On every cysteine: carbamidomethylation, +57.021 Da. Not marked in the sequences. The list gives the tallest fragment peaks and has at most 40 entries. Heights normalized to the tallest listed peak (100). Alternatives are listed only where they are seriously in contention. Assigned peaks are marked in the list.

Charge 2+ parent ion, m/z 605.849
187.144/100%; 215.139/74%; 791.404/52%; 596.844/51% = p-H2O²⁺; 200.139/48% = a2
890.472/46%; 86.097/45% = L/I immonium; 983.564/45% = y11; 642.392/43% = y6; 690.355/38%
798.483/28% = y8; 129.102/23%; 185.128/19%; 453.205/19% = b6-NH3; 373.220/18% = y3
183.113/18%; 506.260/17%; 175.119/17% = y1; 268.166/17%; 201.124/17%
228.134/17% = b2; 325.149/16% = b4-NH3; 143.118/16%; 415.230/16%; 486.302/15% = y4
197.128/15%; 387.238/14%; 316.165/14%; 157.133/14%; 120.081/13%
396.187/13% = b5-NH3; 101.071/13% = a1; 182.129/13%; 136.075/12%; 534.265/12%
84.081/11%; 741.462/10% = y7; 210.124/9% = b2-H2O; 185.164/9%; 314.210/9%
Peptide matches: {"QVGGAGVGVLPTR": "very high"}
Modified residues: none; Monoisotopic mass: 1209.6830 Da; Intensity explained: 41%; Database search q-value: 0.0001; Precursor neutral mass: 1209.683 Da; Order not fixed by the main ion series: Q1-V2, G3-A5, G8-V9, P11-T12

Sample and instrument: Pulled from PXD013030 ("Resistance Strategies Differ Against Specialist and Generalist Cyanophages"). The study examines how naturally resistant marine Synechococcus cyanobacteria resist infection by specialist and generalist cyanophages, and whether resistance acts outside the cell (blocking entry) or inside it (arrest during infection). Proteomics was run on cyanobacterial cultures infected with cyanophages, plus an uninfected culture. Experimental condition: organism: Synechococcus; treatment: cyanophage infection. Proteins were subjected to digestion with trypsin. Fragmentation by HCD; spectra measured on Q Exactive.